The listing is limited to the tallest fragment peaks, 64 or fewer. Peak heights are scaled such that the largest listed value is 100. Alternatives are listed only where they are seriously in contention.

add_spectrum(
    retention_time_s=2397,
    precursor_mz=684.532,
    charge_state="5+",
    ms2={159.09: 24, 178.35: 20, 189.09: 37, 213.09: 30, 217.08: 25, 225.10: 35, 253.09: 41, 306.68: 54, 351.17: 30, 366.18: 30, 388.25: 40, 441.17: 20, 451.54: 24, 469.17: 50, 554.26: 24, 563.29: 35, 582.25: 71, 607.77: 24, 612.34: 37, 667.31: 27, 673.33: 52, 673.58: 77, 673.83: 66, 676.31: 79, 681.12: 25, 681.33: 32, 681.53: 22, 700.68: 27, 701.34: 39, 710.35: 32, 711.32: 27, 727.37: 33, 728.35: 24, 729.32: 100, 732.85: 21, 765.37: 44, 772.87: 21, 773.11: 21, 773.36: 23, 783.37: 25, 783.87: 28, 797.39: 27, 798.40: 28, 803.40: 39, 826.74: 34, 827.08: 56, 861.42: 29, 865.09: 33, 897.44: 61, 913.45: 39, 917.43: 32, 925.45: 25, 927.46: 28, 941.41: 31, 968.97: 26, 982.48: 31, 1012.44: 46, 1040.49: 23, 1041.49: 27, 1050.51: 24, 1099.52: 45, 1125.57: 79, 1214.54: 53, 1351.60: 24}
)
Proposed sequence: SEN[+0.9840]HLFPDAIGHHIQGVTIHDGEWDSHGAIK, probability 95%
Modified residues: deamidation on N3
Chemical formula: C151H220N44O48
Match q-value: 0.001
From protein: MLP-like protein 328 (MLP328, Q9ZVF3)
Organism: Arabidopsis thaliana
Assignments: b6 (729.32), y12++ (676.31), b5 (582.25), y25+++ (897.44), y23+++ isotope (827.08), y6++ (306.68), y11 (1214.54), b4 (469.17), b9 (1012.44), y10 (1099.52), y21+++ (765.37), int. N[+0.9840]H (253.09), y4 (388.25), y8 (913.45), y6 (612.34), a2 (189.09), int. SH (225.10), y23+++ (826.74), y7 (727.37), y24+++ (865.09), prec-NH3^5 isotope (681.33), y7-NH3 (710.35), b8 (941.41), int. N[+0.9840]HL (366.18), int. PD (213.09), y16++ (861.42), b17++ (927.46), y14++ isotope (783.87), y19+++ (700.68), b6-H2O (711.32), b18-H2O++ (968.97), y14++ (783.37), b2 (217.08), y17++ (925.45), prec-NH3^5 (681.12), imm W (159.09), y11++ (607.77), b10-H2O++ (554.26), y19++ (1050.51), y12 (1351.60), prec-NH3^5 2nd isotope (681.53), y13++ (732.85), a4 (441.17)

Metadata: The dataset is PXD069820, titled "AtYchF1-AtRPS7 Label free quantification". The specimen is from Arabidopsis thaliana. Sample conditions: material: whole seedlings; time: 11 days old. Digest: trypsin. Peptides were fragmented with HCD and the spectra were recorded on Orbitrap Fusion Lumos.